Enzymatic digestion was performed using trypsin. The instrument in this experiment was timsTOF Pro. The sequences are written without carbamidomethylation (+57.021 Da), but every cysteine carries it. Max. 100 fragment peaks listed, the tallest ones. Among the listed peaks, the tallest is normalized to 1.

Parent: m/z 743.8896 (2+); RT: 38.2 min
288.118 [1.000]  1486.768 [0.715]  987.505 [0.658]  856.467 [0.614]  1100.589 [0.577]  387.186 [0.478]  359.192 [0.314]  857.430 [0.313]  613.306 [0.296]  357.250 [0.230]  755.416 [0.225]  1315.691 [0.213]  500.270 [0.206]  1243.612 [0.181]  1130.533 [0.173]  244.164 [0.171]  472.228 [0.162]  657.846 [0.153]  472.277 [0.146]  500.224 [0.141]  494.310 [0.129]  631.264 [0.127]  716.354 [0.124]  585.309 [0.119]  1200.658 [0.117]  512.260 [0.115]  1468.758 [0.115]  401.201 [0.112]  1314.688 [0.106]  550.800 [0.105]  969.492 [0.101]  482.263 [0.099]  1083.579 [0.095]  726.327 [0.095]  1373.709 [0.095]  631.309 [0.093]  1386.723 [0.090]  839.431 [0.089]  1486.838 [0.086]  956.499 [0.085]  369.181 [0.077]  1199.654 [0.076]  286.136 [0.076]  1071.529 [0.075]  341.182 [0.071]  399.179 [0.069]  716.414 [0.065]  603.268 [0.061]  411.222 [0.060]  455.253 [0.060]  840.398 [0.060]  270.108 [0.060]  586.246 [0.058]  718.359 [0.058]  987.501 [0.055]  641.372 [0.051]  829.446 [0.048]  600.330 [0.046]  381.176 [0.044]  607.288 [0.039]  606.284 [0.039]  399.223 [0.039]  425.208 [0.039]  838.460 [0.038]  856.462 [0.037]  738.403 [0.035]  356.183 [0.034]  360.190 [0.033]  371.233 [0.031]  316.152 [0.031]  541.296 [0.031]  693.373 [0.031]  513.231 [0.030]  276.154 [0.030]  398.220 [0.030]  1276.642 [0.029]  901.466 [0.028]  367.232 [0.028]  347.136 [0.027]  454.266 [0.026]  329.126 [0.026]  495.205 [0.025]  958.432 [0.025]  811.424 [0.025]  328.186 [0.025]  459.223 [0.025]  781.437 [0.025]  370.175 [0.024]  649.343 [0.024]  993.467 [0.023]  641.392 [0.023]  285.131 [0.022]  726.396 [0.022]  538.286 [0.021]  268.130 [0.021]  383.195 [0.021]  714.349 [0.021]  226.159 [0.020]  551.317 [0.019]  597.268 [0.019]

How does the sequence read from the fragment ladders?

A precursor at m/z 743.8896 with charge 2+ means a neutral mass of 1485.765 Da.

Take water plus a proton (19.018) as the start and read the y series from the C-terminus:
y2 244.164: +225.146 = maybe K + P; order not shown
y3 357.250: +113.086 = L/I
y4 494.310: +137.060 = H
y5 641.372: +147.062 = F
y6 755.416: +114.044 = N
y7 856.467: +101.051 = T
y8 987.505: +131.038 = M
y9 1100.589: +113.084 = L/I
y10 1199.654: +99.065 = V
y11 1314.688: +115.034 = D
Last y -> MH+ (whole peptide): 172.08 = maybe A + T; order not shown

The b-ion series, read from the N-terminus, with a start of 1.007 (one proton):
b 288.118: +287.111 = maybe T + W; order not shown
b 387.186: +99.068 = V
b 500.270: +113.084 = L/I
b 631.309: +131.039 = M
b 993.467: +362.158 = unidentified residues
b 1130.533: +137.066 = H
b 1243.612: +113.079 = L/I
Whole peptide (MH+, less water) minus the last b ion: 225.15 = maybe K + P; order not shown

From these steps alone: <172.08>DVLMTNFHL<225.146>. L is written for L/I.

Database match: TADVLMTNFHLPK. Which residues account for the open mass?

172.08 Da is TA, whose residues add up to 172.085.
225.146 Da is PK, whose residues add up to 225.148.
Peptide mass: 1485.765 Da (calculated).

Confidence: 99%
Annotated peaks:
* 244.164 = y2
* 270.108 = b3-H2O
* 286.136 = internal-ADV
* 288.118 = b3
* 328.186 = internal-DVL
* 329.126 = internal-MTN-H2O
* 347.136 = internal-MTN
* 357.250 = y3
* 359.192 = a4
* 369.181 = b4-H2O
* 387.186 = b4
* 398.220 = internal-FHL
* 399.179 = internal-NFH
* 399.223 = internal-ADVL
* 459.223 = internal-DVLM
* 472.277 = a5
* 482.263 = b5-H2O
* 494.310 = y4
* 500.224 = internal-TNFH
* 500.270 = b5
* 512.260 = internal-NFHL
* 550.800 = y9++
* 600.330 = y10++
* 613.306 = b6-H2O
* 631.309 = b6
* 641.372 = y5
* 657.846 = y11++
* 693.373 = y12++
* 714.349 = b7-H2O
* 755.416 = y6
* 838.460 = y7-H2O
* 839.431 = y7-NH3
* 856.467 = y7
* 969.492 = y8-H2O
* 987.505 = y8
* 993.467 = b9
* 1100.589 = y9
* 1130.533 = b10
* 1199.654 = y10
* 1243.612 = b11
* 1314.688 = y11
* 1486.768 = precursor